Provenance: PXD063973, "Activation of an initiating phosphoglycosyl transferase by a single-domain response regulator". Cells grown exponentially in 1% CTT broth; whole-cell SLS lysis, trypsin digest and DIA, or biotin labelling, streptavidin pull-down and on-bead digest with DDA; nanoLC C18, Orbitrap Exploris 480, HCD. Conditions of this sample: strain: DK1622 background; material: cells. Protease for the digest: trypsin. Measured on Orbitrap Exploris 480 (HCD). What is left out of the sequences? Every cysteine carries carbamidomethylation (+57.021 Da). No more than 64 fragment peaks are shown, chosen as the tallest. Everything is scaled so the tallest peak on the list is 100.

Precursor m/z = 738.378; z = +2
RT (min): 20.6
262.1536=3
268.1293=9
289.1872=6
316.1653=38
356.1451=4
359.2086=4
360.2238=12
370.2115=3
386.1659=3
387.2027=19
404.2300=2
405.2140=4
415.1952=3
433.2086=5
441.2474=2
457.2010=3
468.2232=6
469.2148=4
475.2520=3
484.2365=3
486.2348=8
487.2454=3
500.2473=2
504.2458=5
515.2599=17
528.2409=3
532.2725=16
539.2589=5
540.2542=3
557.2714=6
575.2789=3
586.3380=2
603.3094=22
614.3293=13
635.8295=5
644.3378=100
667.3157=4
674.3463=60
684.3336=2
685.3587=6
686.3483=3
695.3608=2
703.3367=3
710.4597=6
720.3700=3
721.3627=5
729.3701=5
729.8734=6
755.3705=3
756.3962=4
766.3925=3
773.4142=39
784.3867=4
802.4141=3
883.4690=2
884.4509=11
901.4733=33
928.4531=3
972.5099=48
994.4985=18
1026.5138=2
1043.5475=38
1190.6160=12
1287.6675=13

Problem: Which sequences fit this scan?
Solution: STPFAAQVAAGDAAAK
Assignment confidence: secure, 99%
Runners-up: none

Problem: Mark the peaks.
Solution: y14^2 644.3378 | y8 674.3463 | y11 972.5099 | y9 773.4142 | y12 1043.5475 | internal PFA 316.1653 | y10 901.4733 | y7 603.3094 | internal PFAA 387.2027 | internal PFAAQ 515.2599 | y6 532.2725 | internal PFAAQV 614.3293 | y14 1287.6675 | y4 360.2238 | y13 1190.6160 | y10-NH3 884.4509 | b3-H2O 268.1293 | b5-H2O 486.2348 | b6-H2O 557.2714 | y3 289.1872 | parent-H2O^2+i 729.8734 | y14-NH3^2 635.8295 | b5 504.2458 | parent-H2O^2 729.3701 | b4 433.2086 | a4 405.2140 | b6 575.2789 | y15-NH3^2 686.3483 | b7 703.3367 | b4-H2O 415.1952 | y5 475.2520 | b8 802.4141 | internal AAQV 370.2115 | y10-H2O 883.4690 | y12-NH3 1026.5138

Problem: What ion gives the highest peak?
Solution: mz=644.3378; ion=y14^2; description=the last 14 residues (PFAAQVAAGDAAAK), charge 2+

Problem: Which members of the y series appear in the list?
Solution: y3, y4, y5, y6, y7, y8, y9, y10, y11, y12, y13 and y14.